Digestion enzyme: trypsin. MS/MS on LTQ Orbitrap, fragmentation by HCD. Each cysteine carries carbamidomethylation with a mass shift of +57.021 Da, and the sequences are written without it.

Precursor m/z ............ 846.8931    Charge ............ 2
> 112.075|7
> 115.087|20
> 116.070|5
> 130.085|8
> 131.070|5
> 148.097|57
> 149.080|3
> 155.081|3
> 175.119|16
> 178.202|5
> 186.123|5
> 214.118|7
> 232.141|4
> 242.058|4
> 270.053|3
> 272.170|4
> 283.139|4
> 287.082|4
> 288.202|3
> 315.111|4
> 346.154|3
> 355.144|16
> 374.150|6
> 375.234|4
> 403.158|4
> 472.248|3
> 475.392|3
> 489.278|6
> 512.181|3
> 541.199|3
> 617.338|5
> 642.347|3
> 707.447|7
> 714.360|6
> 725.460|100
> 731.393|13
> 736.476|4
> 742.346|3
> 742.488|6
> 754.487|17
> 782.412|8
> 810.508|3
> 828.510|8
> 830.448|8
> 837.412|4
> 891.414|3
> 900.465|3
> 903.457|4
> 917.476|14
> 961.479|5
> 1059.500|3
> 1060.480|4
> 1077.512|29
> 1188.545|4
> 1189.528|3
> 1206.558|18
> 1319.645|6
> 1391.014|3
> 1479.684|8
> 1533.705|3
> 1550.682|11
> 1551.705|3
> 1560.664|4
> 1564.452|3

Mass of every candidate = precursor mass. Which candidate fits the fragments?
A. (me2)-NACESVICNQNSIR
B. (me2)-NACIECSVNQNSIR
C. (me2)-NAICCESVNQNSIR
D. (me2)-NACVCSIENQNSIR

B = (me2)-NACIECSVNQNSIR.

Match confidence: 90%
Peak annotations:
1077.51: y(9)
115.09: a(1)
1206.56: y(10)
175.12: y(1)
917.48: y(8)
731.39: y(6)
1550.68: y(13)
1479.68: y(12)
830.45: y(7)
214.12: b(2)
714.36: y(6)-NH3
374.15: b(3)
489.28: y(4)
1319.65: y(11)
186.12: a(2)
617.34: y(5)
1060.48: y(9)-NH3
1188.55: y(10)-H2O
375.23: y(3)
1059.50: y(9)-H2O
1533.71: y(13)-NH3
288.20: y(2)
346.15: a(3)
472.25: y(4)-NH3
900.47: y(8)-NH3
1189.53: y(10)-NH3